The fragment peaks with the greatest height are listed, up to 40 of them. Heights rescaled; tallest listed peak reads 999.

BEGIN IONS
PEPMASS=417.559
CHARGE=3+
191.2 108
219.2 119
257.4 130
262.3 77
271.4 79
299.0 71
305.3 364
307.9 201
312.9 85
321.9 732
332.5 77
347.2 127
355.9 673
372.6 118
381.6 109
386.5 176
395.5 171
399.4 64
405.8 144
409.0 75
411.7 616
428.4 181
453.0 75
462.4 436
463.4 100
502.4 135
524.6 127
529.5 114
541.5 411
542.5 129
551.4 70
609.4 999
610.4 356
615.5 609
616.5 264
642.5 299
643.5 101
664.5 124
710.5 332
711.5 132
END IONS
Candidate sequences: {"GKLEITFDAEK": "99%"}
Mods: none
Share of listed intensity explained: 69%
Bonds covered: 5 of 10
Neutral mass: 1249.655 Da
Peak labels: 262.3 [b5-H2O++] | 305.3 [y5++] | 312.9 [b6-H2O++] | 321.9 [b6++] | 355.9 [y6++] | 386.5 [b7-H2O++] | 395.5 [b7++] | 411.7 [precursor-H2O+++] | 428.4 [b4+] | 453.0 [b8++] | 462.4 [y4+] | 463.4 [y4+ isotope] | 541.5 [b5+] | 542.5 [b5+ isotope] | 609.4 [y5+] | 610.4 [y5+ isotope] | 642.5 [b6+] | 643.5 [b6+ isotope] | 710.5 [y6+] | 711.5 [y6+ isotope]

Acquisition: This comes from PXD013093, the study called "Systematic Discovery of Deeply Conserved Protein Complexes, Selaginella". The material is from Selaginella moellendorffii. Experimental condition: run type: fraction series; material: green tissue; extract: native protein extract, size exclusion chromatography; fraction: SEC fraction 23. Enzyme used for proteolysis: trypsin. Data acquired on Orbitrap Fusion Lumos. The fragment scans are low resolution (about ±0.5 m/z).